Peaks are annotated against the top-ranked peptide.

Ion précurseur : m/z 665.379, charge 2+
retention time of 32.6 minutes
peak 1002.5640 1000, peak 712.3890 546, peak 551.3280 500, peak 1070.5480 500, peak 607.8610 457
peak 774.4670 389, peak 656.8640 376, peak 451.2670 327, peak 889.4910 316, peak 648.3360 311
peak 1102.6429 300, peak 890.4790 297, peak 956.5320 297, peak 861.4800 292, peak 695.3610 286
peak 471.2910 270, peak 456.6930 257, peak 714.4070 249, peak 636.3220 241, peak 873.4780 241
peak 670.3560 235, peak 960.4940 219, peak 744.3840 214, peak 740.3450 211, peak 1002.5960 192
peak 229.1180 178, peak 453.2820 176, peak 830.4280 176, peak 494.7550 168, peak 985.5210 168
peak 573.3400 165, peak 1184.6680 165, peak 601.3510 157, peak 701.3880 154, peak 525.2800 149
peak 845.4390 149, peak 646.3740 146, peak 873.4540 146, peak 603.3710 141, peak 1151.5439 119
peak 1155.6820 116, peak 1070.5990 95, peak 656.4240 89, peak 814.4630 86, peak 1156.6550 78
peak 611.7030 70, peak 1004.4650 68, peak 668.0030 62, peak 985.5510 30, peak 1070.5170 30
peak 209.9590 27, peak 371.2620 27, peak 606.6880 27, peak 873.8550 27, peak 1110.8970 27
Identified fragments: y4 = 471.2910; y6 = 774.4670; y7 = 889.4910; y8 = 1002.5640; y9++ = 551.3280; y10++ = 607.8610; b2 = 229.1180; b6 = 712.3890; b8 = 956.5320; b9 = 1070.5480; y4-H2O = 453.2820; y8-NH3 = 985.5510; b6-NH3 = 695.3610; precursor-NH3++ = 656.8640
Possible peptides: {"DIVLDRFPNLK": 0.99}
Molecular formula: C61H100N16O17
Theoretical neutral mass: 1328.7452 Da
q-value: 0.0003
Residues whose order the peaks leave open: L10-K11

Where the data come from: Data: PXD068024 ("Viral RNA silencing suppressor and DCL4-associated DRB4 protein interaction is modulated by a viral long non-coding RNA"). Sample: Nicotiana benthamiana. The sample: material: leaf; treatment: TurboID-EYFP-p14 (bait); extract: streptavidin enrichment of biotinylated proteins; dose: 200 µM biotin; time: 40 h post-infiltration plus 6 h biotin; method: timsTOF Pro 2, DDA. Cleavage enzyme: trypsin.